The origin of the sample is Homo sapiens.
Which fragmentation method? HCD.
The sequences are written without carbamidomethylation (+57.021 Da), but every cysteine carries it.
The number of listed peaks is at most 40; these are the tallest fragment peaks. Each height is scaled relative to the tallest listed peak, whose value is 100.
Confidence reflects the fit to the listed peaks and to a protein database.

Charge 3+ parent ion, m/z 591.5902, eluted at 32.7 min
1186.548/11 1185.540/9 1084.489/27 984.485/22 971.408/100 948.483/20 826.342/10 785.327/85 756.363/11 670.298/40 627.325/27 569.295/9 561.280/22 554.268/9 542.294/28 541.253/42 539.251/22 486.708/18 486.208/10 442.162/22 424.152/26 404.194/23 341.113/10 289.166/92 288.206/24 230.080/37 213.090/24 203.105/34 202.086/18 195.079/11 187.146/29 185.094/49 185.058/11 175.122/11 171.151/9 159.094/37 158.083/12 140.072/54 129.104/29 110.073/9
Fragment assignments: y(1) at 175.122, y(2) at 289.166, y(3) at 404.194, y(4) at 541.253, y(5) at 670.298, y(6) at 785.327, y(7) at 971.408, y(7)++ at 486.208, y(8) at 1084.489, y(9) at 1185.540, b(2)-H2O at 213.090, b(4)-H2O at 442.162, a(2) at 203.105, int NN(deam)-CO at 202.086, int NN(deam) at 230.080, immonium H at 110.073, immonium W at 159.094, y(9) isotope at 1186.548
Possible peptides: {"ETNN(deam)QTIWDEHDNR": "possible, 45%", "ETN(deam)NQTIWDEHDNR": "possible, 40%", "ETNNQ(deam)TIWDEHDNR": "unlikely, 10%"}
The doubt is over which residue is modified.
Protein match: Tektin-2 (TEKT2, Q9UIF3)
Residues: 48-61
Precursor neutral mass: 1771.749 Da